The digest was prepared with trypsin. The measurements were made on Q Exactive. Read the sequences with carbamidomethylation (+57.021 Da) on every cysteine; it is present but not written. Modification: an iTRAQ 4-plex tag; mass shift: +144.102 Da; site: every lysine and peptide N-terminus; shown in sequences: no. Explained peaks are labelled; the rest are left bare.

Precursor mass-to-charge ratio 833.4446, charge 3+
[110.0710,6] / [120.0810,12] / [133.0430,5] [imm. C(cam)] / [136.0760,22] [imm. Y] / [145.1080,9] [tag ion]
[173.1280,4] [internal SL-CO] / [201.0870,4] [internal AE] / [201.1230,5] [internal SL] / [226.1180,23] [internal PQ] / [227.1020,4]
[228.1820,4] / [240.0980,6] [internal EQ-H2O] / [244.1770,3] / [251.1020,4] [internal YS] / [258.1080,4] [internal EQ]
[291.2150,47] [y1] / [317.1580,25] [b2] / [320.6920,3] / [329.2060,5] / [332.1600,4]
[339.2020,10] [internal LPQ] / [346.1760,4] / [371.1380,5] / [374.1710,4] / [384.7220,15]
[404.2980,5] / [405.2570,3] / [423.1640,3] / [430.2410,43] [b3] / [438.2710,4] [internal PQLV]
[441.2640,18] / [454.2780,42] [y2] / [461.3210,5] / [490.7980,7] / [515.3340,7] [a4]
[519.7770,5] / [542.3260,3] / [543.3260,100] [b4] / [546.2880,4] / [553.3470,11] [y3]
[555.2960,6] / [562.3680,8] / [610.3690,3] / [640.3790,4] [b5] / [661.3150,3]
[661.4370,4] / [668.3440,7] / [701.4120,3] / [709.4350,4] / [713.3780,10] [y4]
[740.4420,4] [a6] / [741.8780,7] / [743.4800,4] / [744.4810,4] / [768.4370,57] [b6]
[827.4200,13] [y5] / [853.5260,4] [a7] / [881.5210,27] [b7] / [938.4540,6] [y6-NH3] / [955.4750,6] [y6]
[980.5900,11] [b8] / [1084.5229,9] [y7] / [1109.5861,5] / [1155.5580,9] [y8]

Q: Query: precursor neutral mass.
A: 2497.312 Da [(m/z − 1.00728) × 3].

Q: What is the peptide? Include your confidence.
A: GDILPQLVYSLAEQNCVYK - confident

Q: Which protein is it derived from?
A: Sperm-associated antigen 6 (Spag6, Q3V0U9), residues 82 to 100.

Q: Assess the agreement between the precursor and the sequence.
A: theoretical_mz=833.4450; error=-0.4 ppm.

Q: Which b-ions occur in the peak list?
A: b2, b3, b4, b5, b6, b7 and b8.